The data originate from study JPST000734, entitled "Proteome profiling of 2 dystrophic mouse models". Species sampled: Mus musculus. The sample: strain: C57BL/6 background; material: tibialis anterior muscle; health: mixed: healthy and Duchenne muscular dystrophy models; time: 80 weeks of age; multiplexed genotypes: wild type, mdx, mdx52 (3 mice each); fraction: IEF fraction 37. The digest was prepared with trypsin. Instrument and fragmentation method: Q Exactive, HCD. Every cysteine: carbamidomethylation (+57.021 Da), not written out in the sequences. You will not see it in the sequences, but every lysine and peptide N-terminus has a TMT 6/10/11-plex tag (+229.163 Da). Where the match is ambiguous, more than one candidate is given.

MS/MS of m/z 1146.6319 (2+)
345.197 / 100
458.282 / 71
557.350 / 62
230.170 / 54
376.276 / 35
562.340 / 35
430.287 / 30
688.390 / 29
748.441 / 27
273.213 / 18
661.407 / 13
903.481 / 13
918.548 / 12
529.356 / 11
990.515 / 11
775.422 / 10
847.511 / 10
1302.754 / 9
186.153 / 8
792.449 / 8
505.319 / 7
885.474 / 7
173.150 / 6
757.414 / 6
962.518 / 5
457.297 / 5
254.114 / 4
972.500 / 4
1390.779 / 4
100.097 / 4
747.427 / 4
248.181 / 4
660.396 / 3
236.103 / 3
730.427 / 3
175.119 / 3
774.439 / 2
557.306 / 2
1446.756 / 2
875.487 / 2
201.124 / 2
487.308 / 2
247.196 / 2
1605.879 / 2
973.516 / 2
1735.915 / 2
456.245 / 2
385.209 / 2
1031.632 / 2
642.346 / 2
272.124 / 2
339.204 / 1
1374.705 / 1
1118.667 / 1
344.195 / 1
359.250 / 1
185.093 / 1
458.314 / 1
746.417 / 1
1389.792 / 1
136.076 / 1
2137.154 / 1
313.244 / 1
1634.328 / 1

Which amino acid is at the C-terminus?
Lysine, K.

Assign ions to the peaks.
y1 376.276, y2 505.319, y3 562.340, y4 661.407, y5 748.441, y6 847.511, y7 918.548, y8 1031.632, y9 1118.667, y11 1302.754, y12 1389.792, y15 1735.915, b1 345.197, b2 458.282, b3 557.350, b4 688.390, b5 775.422, b6 903.481, b7 990.515, b11 1374.705, y1-NH3 359.250, y2-H2O 487.308, y5-H2O 730.427, b5-H2O 757.414, b6-H2O 885.474, b7-H2O 972.500, a2 430.287, a3 529.356, a4 660.396, a5 747.427, a6 875.487, a7 962.518, internal SP 185.093, internal SL 201.124, internal SPS-H2O 254.114, internal SPS 272.124, internal PSSL 385.209, internal PSSLA 456.245, whole tag 230.170

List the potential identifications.
DIVMSQSPSSLAVSVGEK (prob. 99%)

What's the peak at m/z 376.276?
At m/z 376.276: y1, corresponding to the last residue (K), charge 1+.

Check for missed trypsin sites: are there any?
None were missed.

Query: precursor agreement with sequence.
The m/z should be 1146.6297 in theory, so the error is +1.9 ppm.

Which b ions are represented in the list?
b1, b2, b3, b4, b5, b6, b7 and b11.